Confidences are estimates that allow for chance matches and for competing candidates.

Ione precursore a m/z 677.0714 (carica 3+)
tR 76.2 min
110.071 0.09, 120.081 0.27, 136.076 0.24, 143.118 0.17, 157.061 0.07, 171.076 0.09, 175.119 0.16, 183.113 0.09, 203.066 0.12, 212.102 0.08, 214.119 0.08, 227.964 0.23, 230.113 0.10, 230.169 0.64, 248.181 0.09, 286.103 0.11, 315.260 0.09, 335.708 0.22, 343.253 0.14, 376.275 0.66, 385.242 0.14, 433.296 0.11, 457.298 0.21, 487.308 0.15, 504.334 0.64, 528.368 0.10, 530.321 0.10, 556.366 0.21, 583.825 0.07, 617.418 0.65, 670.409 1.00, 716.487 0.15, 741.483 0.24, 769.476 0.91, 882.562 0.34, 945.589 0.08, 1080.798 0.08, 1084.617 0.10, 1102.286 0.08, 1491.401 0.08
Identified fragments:
y1 +K[TMT6plex]: 376.275
y2 +Q: 504.334
y3 +L: 617.418
y4 +V: 716.487
y6 +TQ: 945.589
b1 +[TMT6plex]-L: 343.253
b2 +N: 457.298
b3 +V: 556.366
b4 +N: 670.409
b5 +V: 769.476
b6 +I: 882.562
b8 +SD: 1084.617
y2-NH3: 487.308
a1: 315.260
a3: 528.368
a5: 741.483
internal SD: 203.066
internal TQ-H2O: 212.102
internal NV: 214.119
internal TQ: 230.113
intact tag: 230.169
Ranking:
1. [TMT6plex]-LNVNVISDTQVLQK[TMT6plex], probability 99%
Mods: a TMT 6/10/11-plex tag on the N-terminus and a TMT 6/10/11-plex tag on K14; Monoisotopic mass: 2028.1985 Da; Precursor error: -3.0 ppm; Bonds covered: 11 of 13; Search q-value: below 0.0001; From protein: Dipeptidase B, isoform A (Dip-B, Q9VFQ9); Taxon: Drosophila melanogaster; Residues the ladder does not order: S7-D8, T9-Q10

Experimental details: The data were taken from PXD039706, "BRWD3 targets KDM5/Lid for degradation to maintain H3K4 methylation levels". Organism(s): Drosophila melanogaster. Sample details: material: embryos; time: 18-24 h after egg laying; extract: anti-HA immunoprecipitation; mixed conditions: BRWD3-HA IP and Oregon-R control IP, 3 replicates each. Digestion enzyme: trypsin. Mass spectrometer: Orbitrap Fusion. Fragmentation method: HCD.